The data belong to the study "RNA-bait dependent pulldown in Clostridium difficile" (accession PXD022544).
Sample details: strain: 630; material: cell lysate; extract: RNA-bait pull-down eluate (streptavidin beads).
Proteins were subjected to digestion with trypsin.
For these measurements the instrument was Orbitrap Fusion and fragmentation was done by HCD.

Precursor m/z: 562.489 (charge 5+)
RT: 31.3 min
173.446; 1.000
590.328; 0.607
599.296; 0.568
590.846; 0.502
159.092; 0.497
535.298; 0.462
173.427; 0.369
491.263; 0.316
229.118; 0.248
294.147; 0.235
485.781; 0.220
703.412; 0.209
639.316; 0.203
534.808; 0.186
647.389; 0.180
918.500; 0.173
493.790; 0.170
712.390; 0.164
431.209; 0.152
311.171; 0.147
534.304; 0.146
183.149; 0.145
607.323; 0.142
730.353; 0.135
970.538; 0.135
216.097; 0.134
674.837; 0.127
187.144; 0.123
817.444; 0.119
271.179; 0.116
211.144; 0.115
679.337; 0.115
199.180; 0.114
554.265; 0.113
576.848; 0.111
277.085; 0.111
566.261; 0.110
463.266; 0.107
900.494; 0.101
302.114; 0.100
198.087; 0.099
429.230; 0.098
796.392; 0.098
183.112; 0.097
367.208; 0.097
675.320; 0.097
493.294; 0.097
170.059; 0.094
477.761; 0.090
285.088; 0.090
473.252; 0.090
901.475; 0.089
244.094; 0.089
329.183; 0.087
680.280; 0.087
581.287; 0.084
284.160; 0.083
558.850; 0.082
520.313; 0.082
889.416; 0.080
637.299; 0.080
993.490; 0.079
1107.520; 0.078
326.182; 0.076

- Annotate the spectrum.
  - 294.147: y2
- 431.209: y3
- 599.296: y5
- 1107.520: y9
- 554.265: y9(2+)
- 639.316: y11(2+)
- 674.837: y12(2+)
- 889.416: y15(2+)
- 491.263: b5
- 590.328: b6
- 703.412: b7
- 817.444: b8
- 918.500: b9
- 367.208: y3-64
- 535.298: y5-64
- 730.353: y13-17(2+)
- 326.182: b4-18
- 473.252: b5-18
- 900.494: b9-18
- 901.475: b9-17
- 463.266: a5
- 198.087: GGT-18 internal
- 216.097: GGT internal
- 311.171: LNT-18 internal
- 329.183: LNT internal
- 159.092: immonium W

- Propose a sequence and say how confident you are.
  #1 KGGTFVLNTIWDQAGLEEHLPAHM[Oxidation]K (prob. 99%)

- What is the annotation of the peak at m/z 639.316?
  It is y11(2+) at m/z 639.316: the last 11 residues (GLEEHLPAHMK), charge 2+.

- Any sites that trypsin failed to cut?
  1 in total, after K1.